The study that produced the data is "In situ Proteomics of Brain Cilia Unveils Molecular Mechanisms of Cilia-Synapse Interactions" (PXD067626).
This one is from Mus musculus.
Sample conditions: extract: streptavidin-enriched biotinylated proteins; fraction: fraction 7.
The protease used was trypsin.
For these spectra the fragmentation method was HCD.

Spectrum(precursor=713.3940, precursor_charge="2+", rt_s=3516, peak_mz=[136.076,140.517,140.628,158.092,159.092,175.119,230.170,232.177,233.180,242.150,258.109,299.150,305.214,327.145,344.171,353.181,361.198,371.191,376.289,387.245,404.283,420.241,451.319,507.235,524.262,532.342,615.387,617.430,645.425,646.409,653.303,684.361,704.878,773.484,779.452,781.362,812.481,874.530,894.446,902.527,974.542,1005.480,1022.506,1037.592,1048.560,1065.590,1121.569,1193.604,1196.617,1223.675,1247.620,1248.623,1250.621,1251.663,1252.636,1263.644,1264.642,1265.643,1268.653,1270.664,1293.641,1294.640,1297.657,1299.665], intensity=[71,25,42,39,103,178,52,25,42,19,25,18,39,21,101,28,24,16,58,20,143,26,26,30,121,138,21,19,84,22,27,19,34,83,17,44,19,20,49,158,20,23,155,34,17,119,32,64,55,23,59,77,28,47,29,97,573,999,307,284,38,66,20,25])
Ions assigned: 175.119 y1 | 361.198 y2 | 524.262 y3 | 653.303 y4 | 781.362 y5 | 894.446 y6 | 1022.506 y7 | 404.283 b1 | 532.342 b2 | 645.425 b3 | 773.484 b4 | 902.527 b5 | 1065.590 b6 | 1251.663 b7 | 158.092 y1-NH3 | 344.171 y2-NH3 | 507.235 y3-NH3 | 1005.480 y7-NH3 | 1048.560 b6-NH3 | 376.289 a1 | 617.430 a3 | 874.530 a5 | 1037.592 a6 | 1223.675 a7 | 704.878 precursor-NH3^2+ | 353.181 int LQE-H2O | 371.191 int LQE | 136.076 immonium Y | 159.092 immonium W | 305.214 whole tag
Possible identities: {"(+304.21)-VQLQEYWR": "99%"}
Molecular formula: C60[13C]7H101N15[15N]2O17
Monoisotopic mass: 1424.7737 Da
Precursor mass error: -0.2 ppm
Cleavages seen: 7 of 7
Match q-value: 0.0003
Taxon: Mus musculus
Precursor neutral mass: 1424.773 Da